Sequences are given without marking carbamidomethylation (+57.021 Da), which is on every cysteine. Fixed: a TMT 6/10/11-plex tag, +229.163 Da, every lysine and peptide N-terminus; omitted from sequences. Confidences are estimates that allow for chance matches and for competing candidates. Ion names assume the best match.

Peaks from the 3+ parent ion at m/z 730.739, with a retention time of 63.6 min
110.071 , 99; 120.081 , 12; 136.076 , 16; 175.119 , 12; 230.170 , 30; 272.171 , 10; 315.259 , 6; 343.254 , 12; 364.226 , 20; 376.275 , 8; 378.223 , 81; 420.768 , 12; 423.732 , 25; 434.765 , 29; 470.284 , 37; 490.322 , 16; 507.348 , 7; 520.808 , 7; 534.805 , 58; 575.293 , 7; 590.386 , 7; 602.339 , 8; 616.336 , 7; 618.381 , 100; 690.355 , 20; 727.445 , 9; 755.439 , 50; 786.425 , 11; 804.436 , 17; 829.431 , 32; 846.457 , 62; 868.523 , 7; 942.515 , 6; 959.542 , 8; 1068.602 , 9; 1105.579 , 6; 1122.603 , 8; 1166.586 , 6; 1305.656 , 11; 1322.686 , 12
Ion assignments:
175.12 → y1 +R
272.17 → y2 +P
846.46 → y7
423.73 → y7^2+
959.54 → y8 +L
1122.60 → y9 +Y
1322.69 → y11 +AE
343.25 → b1 +L
490.32 → b2 +F
618.38 → b3 +Q
755.44 → b4 +H
378.22 → b4^2+
868.52 → b5 +I
434.77 → b5^2+
470.28 → b6^2+ +A
1068.60 → b7 +E
534.81 → b7^2+
616.34 → b8^2+ +Y
829.43 → y7-17
942.52 → y8-17
1105.58 → y9-17
1305.66 → y11-17
315.26 → a1
590.39 → a3
727.45 → a4
575.29 → int(PSYAR)
110.07 → imm(H)
120.08 → imm(F)
136.08 → imm(Y)
230.17 → intact tag
Best hit: LFQHIAEYLPSYARPR (confidence 0.99)
Formula: C100[13C]4H157N26[15N]O25; Intensity explained: 87%; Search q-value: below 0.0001; Taxon: Mus musculus; Neutral mass: 2189.195 Da; Order not fixed by the main ion series: P10-R14

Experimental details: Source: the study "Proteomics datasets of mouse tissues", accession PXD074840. Origin (species): Mus musculus. Experimental condition: strain: C57BL/6N; sex: male and female mixed in TMT set. The proteins were cleaved with trypsin. Fragmentation: HCD; instrument: Orbitrap Exploris 240.